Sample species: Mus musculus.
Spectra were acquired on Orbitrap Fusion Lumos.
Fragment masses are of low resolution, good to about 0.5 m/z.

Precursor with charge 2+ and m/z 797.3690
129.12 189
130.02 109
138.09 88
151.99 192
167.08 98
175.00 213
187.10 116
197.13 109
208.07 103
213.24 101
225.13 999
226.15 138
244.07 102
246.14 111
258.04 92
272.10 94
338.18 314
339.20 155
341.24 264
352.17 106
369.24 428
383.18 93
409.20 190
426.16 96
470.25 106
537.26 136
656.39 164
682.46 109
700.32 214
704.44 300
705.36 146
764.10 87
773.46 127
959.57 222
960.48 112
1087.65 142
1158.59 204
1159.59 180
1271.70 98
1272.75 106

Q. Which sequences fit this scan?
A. SHIAQWS[+79.9663]PHTPPR
Estimated confidence: 99%

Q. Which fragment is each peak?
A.
175.00  y1+
197.13  a2+
208.07  b2-NH3+
225.13  b2+
272.10  y2+
338.18  b3+
352.17  y3-NH3+
369.24  y3+
409.20  b4+
470.25  y4+
537.26  b5+
704.44  y6+
773.46  y7-H3PO4+
959.57  y8-H3PO4+
960.48  y8-H3PO4+ isotope
1087.65  y9-H3PO4+
1158.59  y10-H3PO4+
1159.59  y10-H3PO4+ isotope
1271.70  y11-H3PO4+

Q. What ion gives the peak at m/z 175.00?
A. m/z 175.00 is y1+: the last residue (R), charge 1+.